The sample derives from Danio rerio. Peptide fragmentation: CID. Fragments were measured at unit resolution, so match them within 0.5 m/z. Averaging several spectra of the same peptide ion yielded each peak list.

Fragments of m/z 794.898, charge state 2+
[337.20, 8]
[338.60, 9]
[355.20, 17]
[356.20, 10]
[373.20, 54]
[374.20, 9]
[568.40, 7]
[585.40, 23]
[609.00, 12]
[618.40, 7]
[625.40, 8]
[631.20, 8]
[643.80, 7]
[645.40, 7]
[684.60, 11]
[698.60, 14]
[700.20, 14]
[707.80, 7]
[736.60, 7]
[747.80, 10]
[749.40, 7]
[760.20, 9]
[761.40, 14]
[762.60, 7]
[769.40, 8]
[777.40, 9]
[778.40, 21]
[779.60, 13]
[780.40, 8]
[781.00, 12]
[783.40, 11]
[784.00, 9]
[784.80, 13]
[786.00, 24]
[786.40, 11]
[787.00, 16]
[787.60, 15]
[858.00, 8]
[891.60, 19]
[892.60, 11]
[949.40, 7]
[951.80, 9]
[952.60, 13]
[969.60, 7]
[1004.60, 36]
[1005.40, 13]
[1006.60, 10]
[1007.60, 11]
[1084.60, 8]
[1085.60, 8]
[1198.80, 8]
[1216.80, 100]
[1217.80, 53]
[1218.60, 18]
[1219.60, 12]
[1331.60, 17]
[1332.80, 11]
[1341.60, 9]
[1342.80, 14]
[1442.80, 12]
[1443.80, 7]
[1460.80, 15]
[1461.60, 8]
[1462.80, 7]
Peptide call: KEDPDILC[Carbamidomethyl]LQETK (prob. 99%)
Formula: C67H113N17O25S | Theoretical neutral mass: 1587.7814 Da | Explained intensity: 57% | Bonds covered: 10 of 12 | Protein: DNA repair nuclease APEX1 (apex1, A0MTA1) | Protein positions: 79-91 | Order not shown by the fragments: P4-D5, Q10-E11
Fragment annotation: y5 at 618.40, y6 at 778.40, y7 at 891.60, y8 at 1004.60, y10 at 1216.80, y10++ at 609.00, y11 at 1331.60, y12 at 1460.80, b3 at 373.20, b5 at 585.40, b6 at 698.60, b9 at 1084.60, b11 at 1341.60, b12 at 1442.80, y6-NH3 at 761.40, y10-H2O at 1198.80, b3-H2O at 355.20, b5-NH3 at 568.40, precursor-H2O++ at 786.00, b3 isotope at 374.20, y6-NH3 isotope at 762.60, y6 isotope at 779.60, y7 isotope at 892.60, y8 isotope at 1005.40, y10 isotope at 1217.80